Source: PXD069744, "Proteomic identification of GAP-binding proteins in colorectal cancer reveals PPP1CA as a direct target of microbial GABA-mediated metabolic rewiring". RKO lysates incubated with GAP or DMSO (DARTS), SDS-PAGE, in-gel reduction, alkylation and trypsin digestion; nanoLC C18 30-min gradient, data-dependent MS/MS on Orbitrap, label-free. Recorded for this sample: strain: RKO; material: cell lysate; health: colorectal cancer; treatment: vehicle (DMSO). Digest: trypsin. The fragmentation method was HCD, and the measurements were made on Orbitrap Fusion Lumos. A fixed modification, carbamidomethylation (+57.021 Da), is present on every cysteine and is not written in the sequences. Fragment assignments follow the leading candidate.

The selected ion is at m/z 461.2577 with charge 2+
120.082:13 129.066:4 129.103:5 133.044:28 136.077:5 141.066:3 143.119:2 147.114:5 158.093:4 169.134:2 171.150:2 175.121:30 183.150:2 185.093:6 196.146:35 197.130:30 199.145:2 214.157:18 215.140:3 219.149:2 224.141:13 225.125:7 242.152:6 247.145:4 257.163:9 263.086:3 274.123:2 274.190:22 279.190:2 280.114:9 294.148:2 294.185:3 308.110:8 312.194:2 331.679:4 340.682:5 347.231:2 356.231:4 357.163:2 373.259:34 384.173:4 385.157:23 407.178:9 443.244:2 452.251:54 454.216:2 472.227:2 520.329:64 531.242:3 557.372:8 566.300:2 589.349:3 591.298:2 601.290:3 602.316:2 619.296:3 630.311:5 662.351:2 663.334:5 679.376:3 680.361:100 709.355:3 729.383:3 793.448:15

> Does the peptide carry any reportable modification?
No, nothing to report.

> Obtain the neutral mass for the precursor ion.
920.501 Da, i.e. (m/z − 1.00728) × 2.

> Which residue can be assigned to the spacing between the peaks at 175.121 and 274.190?
The interval measures 99.069 and matches valine (V), residue mass 99.068.

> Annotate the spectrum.
175.121	y1+ +R
274.190	y2+ +V
373.259	y3+ +V
520.329	y4+ +F
680.361	y5+ +C
340.682	y5++
793.448	y6+ +L
242.152	b2+ +QL
158.093	y1-NH3+
257.163	y2-NH3+
356.231	y3-NH3+
663.334	y5-NH3+
224.141	b2-H2O+
225.125	b2-NH3+
384.173	b3-H2O+
385.157	b3-NH3+
531.242	b4-H2O+
630.311	b5-H2O+
729.383	b6-H2O+
214.157	a2+
452.251	p-H2O++
171.150	internal-VV-CO
199.145	internal-VV
219.149	internal-FV-CO
247.145	internal-FV
274.123	internal-LC
280.114	internal-CF-CO
308.110	internal-CF
407.178	internal-CFV
120.082	Imm-F
133.044	Imm-C(cam)

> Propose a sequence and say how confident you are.
QLCFVVR
Assignment confidence: 99%
Other contenders: n/a

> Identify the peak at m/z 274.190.
The identity of the m/z 274.190 peak is y2+: the last 2 residues (VR), charge 1+.

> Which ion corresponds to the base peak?
The peak at m/z 680.361 is the ion y5+, which here means the last 5 residues (CFVVR), charge 1+.